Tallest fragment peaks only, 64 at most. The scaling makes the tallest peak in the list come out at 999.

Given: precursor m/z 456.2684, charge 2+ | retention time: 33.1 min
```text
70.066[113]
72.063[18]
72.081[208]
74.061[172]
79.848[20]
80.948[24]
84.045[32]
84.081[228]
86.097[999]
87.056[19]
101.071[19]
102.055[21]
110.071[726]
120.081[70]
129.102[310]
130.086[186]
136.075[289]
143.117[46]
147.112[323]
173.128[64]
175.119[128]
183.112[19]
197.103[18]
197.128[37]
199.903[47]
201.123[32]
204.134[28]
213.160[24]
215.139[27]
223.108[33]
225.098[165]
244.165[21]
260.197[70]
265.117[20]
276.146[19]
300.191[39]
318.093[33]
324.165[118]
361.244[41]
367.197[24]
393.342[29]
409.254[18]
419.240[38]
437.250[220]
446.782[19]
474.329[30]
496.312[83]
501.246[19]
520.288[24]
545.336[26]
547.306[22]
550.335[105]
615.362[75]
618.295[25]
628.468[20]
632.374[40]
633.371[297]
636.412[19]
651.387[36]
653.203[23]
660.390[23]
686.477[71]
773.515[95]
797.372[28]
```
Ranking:
1. HSVNLTLK [0.99]
Formula: C40H70N12O12 | Monoisotopic mass: 910.5236 Da | Precursor mass error: -1.5 ppm | Bond coverage: 6 of 7 | Source protein: Putative lung seven transmembrane receptor (A0A3Q0KSQ0) | Order not shown by the fragments: H1-S2
Matched peaks: 72.081 imm(V); 74.061 imm(T); 84.081 imm(K-NH3); 86.097 imm(L/I); 87.056 imm(N); 110.071 imm(H); 129.102 y(1)-H2O; 130.086 y(1)-NH3; 147.112 y(1); 197.103 a(2); 197.128 internal LT-H2O; 215.139 internal LT; 225.098 b(2); 260.197 y(2); 276.146 b(5)++; 324.165 b(3); 361.244 y(3); 474.329 y(4)

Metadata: The material is from Schistosoma mansoni. Sample details: material: esophageal fragment of adult worm; time: adult, 45 days after mouse infection. The peptides result from digestion with trypsin. The data come from Q Exactive HF.